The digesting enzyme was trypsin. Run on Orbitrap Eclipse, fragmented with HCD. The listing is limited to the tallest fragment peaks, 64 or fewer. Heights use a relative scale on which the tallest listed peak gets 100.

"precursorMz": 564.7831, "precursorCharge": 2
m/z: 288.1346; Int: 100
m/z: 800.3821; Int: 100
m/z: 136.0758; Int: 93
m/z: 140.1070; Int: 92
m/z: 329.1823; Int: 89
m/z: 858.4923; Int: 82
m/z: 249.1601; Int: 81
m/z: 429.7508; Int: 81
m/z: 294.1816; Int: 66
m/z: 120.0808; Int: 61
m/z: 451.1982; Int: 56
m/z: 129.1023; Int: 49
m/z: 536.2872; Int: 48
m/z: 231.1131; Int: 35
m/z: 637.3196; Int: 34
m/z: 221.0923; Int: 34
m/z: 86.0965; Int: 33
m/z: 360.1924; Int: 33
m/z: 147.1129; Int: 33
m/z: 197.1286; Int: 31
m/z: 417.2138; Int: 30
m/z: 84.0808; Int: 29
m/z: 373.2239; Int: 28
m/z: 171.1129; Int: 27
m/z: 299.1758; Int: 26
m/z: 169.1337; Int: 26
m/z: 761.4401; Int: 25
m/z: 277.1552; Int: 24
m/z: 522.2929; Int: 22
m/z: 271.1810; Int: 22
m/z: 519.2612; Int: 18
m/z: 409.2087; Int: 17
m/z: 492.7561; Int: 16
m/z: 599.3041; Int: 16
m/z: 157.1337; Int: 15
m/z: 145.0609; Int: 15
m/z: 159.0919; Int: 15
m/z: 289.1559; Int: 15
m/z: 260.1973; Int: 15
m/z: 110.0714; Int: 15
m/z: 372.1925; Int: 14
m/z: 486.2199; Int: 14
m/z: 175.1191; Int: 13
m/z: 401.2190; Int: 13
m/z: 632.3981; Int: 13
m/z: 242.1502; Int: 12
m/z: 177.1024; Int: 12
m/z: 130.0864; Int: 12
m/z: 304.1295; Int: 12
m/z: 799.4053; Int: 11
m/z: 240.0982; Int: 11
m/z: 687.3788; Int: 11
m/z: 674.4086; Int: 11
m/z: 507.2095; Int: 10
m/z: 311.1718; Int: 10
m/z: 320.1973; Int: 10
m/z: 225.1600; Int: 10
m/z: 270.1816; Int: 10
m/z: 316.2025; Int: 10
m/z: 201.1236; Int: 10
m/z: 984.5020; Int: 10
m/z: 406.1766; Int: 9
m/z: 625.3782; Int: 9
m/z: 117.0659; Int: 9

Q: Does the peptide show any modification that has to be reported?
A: Yes. What should be reported: propionylation on K3.

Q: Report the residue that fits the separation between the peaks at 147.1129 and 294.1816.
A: Peak-to-peak difference 147.0687; matches phenylalanine (F), residue mass 147.0684.

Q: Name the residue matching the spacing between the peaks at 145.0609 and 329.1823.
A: Observed 184.1214, residue mass 184.1212, matched to lysine (K) with propionylation.

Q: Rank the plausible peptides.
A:
#1 SGK(prop)YDLDFK (highly likely, 90%)

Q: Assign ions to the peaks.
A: y1 +K (147.1129), y2 +F (294.1816), y3 +D (409.2087), y4 +L (522.2929), y5 +D (637.3196), y6 +Y (800.3821), y7 +K(prop) (984.5020), y7(2+) (492.7561), b2 +SG (145.0609), b3 +K(prop) (329.1823), y1-H2O (129.1023), y1-NH3 (130.0864), y2-NH3 (277.1552), b3-H2O (311.1718), a2 (117.0659), int(YDLD) (507.2095), imm(K-NH3) (84.0808), imm(L/I) (86.0965), imm(F) (120.0808), imm(Y) (136.0758)

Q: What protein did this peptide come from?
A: Alpha-enolase (ENO1, P06733, Homo sapiens), residues 254 to 262.

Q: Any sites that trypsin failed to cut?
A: Zero.

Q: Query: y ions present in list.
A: y1, y2, y3, y4, y5, y6 and y7.

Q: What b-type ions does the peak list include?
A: b2 and b3.